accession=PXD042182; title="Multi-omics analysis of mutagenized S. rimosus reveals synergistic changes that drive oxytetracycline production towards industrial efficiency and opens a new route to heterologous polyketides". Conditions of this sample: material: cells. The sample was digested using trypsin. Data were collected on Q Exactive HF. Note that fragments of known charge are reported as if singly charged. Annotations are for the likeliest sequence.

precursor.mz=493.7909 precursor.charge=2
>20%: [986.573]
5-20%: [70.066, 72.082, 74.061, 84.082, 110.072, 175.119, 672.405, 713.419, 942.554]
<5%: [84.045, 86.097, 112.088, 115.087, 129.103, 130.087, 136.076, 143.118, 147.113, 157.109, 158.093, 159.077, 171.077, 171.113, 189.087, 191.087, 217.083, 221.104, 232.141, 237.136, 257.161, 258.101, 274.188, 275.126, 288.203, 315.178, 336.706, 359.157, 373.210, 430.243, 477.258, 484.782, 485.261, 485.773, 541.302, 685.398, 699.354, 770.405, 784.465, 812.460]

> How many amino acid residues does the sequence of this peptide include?
9 residues.

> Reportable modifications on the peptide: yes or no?
No reportable modification.

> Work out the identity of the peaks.
immonium P 70.066, immonium V 72.082, a1 74.061, immonium R-NH3 112.088, y1-H2O 157.109, y1-NH3 158.093, b2 159.077, y1 175.119, y2-NH3 257.161, y2 274.188, b3 315.178, y6^2 336.706, precursor-H2O^2 484.782, y6 672.405, a8 784.465, b8 812.460, precursor 986.573

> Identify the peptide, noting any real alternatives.
TGRPTTVVR
Match confidence: good, 95%
Not ruled out: -

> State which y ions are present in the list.
y1, y2 and y6.